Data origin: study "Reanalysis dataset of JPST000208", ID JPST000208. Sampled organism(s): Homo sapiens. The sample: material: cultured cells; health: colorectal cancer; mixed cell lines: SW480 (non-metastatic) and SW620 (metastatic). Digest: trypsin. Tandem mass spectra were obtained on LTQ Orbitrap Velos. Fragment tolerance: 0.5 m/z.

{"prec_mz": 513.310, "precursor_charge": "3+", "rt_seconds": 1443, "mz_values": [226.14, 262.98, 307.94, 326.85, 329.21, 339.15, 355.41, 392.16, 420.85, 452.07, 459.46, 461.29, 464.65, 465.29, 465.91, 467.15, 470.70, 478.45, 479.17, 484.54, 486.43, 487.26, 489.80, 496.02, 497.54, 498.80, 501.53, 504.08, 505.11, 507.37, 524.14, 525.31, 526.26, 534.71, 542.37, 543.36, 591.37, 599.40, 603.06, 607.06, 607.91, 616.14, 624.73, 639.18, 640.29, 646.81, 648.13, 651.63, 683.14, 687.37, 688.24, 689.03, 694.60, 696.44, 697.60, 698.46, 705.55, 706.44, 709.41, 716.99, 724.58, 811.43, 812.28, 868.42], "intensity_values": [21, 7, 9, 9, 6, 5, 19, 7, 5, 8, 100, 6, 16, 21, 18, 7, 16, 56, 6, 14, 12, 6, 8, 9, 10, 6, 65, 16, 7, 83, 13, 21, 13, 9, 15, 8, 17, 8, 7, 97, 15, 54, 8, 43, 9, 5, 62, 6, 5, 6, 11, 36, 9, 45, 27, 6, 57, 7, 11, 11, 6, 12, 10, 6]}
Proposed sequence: SGYYKVLGKGKLPK
ID confidence: 0.99
Modified residues: none
Matched intensity: 31%
Bonds covered: 11 of 13
From protein: Large ribosomal subunit protein uL15 (RPL27A, P46776)
Position in protein: 106-119
Neutral mass: 1536.908 Da
Residues whose order the peaks leave open: G2-Y3, G10-K11
Marked peaks: 542.37 = y5; 420.85 = y8^2; 470.70 = y9^2; 534.71 = y10^2; 616.14 = y11^2; 484.54 = y13^3; 307.94 = b3; 599.40 = b5; 811.43 = b7; 868.42 = b8; 498.80 = b9^2; 591.37 = b11^2; 648.13 = b12^2; 696.44 = b13^2; 226.14 = y2-H2O; 339.15 = y3-H2O; 507.37 = prec-H2O^3